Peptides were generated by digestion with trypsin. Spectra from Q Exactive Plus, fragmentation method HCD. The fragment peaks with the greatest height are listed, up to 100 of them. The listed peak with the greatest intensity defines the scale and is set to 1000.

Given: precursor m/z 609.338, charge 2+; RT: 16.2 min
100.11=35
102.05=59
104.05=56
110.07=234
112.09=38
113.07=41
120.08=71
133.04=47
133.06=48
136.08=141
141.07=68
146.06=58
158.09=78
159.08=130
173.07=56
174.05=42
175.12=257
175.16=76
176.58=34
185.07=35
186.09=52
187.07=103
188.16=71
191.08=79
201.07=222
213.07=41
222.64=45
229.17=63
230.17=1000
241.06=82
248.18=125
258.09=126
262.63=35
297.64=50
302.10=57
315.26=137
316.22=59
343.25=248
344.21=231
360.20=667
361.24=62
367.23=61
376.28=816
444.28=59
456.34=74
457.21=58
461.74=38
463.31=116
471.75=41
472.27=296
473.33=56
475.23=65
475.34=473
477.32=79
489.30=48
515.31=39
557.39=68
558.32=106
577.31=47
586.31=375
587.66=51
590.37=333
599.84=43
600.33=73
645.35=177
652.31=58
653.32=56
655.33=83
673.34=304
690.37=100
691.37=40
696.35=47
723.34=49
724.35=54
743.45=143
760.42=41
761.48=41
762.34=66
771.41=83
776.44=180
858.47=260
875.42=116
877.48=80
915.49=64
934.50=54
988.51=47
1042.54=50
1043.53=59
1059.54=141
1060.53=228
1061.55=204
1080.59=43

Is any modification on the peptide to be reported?
Yes, it has a TMT 6/10/11-plex tag on the N-terminus.

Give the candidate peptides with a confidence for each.
[TMT6plex]-LLTGEDGQR, probability 99%

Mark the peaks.
102.05 (imm E) | 112.09 (imm R-17) | 158.09 (y1-17) | 175.12 (y1) | 230.17 (whole tag) | 302.10 (int GED) | 315.26 (a1) | 343.25 (b1) | 360.20 (y3) | 456.34 (b2) | 457.21 (y4-18) | 475.23 (y4) | 557.39 (b3) | 600.33 (precursor-18^2+) | 743.45 (b5) | 762.34 (y7) | 858.47 (b6) | 875.42 (y8) | 915.49 (b7)

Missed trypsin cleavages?
None.

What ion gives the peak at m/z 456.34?
It is b2 at m/z 456.34: the first 2 residues (LL), charge 1+.

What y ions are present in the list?
y1, y3, y4, y7 and y8.

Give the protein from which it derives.
DNA polymerase delta subunit 2 (POLD2, A0A8V0Z2P7), residues 473 to 481.